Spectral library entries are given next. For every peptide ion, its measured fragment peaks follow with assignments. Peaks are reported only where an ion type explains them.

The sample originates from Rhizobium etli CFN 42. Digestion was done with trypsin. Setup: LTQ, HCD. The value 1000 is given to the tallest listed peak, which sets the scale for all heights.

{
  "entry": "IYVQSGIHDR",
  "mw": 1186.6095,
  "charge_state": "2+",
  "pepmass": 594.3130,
  "x": [110.072, 136.076, 175.119, 223.156, 228.135, 235.145, 249.160, 251.151, 263.139, 277.155, 290.146, 376.224, 391.198, 397.700, 398.192, 406.705, 427.206, 447.232, 456.239, 537.771, 540.290, 597.311, 684.344, 794.391, 795.378, 812.402, 911.471, 1074.534],
  "height": [131, 333, 282, 59, 120, 109, 828, 86, 53, 766, 66, 83, 49, 95, 137, 73, 138, 48, 271, 169, 64, 254, 741, 86, 167, 833, 1000, 204],
  "assignment": ["imm H", "imm Y", "y1", "internal-IH-CO", "internal-VQ", "internal-YV-CO", "a2", "internal-IH", "internal-YV", "b2", "y2", "b3", "internal-YVQ", "y7-H2O(2+)", "y7-NH3(2+)", "y7(2+)", "y3", "y8-H2O(2+)", "y8(2+)", "y9(2+)", "y4", "y5", "y6", "y7-H2O", "y7-NH3", "y7", "y8", "y9"]
}
Confidence in the match: near certain, 99%

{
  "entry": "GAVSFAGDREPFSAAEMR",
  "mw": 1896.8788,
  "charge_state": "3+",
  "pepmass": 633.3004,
  "x": [120.081, 175.119, 228.135, 306.161, 315.167, 403.199, 506.239, 597.292, 664.308, 683.315, 718.834, 719.335, 792.369, 792.870, 826.884, 827.365, 835.884, 876.421, 885.416, 885.921, 908.431],
  "height": [527, 415, 581, 140, 74, 131, 54, 141, 118, 358, 531, 543, 404, 466, 73, 57, 1000, 72, 133, 160, 124],
  "assignment": ["imm F", "y1", "b3", "y2", "b4", "internal-PFSA", "y4", "y10(2+)", "y6", "y12(2+)", "y13(2+)", "y13(2+) isotope", "y14(2+)", "y14(2+) isotope", "y15-H2O(2+)", "y15-NH3(2+)", "y15(2+)", "y16-H2O(2+)", "y16(2+)", "y16(2+) isotope", "y8"]
}
Confidence in the match: near certain, 99%

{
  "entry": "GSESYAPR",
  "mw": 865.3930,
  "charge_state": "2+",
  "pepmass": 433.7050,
  "x": [112.087, 117.066, 127.051, 136.076, 145.061, 158.093, 175.119, 189.087, 199.072, 217.082, 253.640, 255.146, 256.093, 272.172, 326.183, 343.126, 343.210, 396.189, 424.699, 506.273, 575.294, 593.305, 704.337, 722.348],
  "height": [29, 131, 172, 217, 134, 47, 280, 67, 102, 86, 29, 183, 158, 420, 44, 35, 432, 22, 54, 469, 45, 1000, 166, 345],
  "assignment": ["imm R-NH3", "a2", "b2-H2O", "imm Y", "b2", "y1-NH3", "y1", "internal-SE-CO", "internal-SE-H2O", "internal-SE", "y4(2+)", "y2-NH3", "b3-H2O", "y2", "y3-NH3", "b4-H2O", "y3", "y7-H2O(2+)", "precursor-H2O(2+)", "y4", "y5-H2O", "y5", "y6-H2O", "y6"]
}
Confidence in the match: near certain, 99%